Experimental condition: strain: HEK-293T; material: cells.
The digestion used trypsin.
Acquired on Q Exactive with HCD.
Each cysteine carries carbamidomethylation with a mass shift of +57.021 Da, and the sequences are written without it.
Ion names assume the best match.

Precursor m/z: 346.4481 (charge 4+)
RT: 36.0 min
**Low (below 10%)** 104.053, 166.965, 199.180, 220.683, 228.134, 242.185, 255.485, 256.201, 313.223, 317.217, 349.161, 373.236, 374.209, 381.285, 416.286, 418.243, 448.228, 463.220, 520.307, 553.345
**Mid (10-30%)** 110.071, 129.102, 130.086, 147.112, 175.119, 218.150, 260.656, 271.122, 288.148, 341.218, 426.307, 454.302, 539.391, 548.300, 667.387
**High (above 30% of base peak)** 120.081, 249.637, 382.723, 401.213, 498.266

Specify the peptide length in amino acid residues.
Length: 12 residues.

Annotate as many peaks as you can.
* 147.11 = y1
* 218.15 = y2
* 317.22 = y3
* 416.29 = y4
* 553.35 = y5
* 667.39 = y6
* 382.72 = y7 2+
* 255.49 = y7 3+
* 418.24 = y8 2+
* 288.15 = b2
* 548.30 = b4
* 129.10 = y1-H2O
* 130.09 = y1-NH3
* 374.21 = y7-NH3 2+
* 271.12 = b2-NH3
* 373.24 = a3
* 520.31 = a4
* 349.16 = int. PNH
* 448.23 = int. PNHV
* 104.05 = immonium M
* 110.07 = immonium H
* 120.08 = immonium F

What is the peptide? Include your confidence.
- MRIFAPNHVVAK, secure

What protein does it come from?
Large ribosomal subunit protein eL20 (RPL18A, Q02543), residues 30 to 41.

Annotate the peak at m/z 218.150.
Peak at m/z 218.150, assigned y2: the last 2 residues (AK), charge 1+.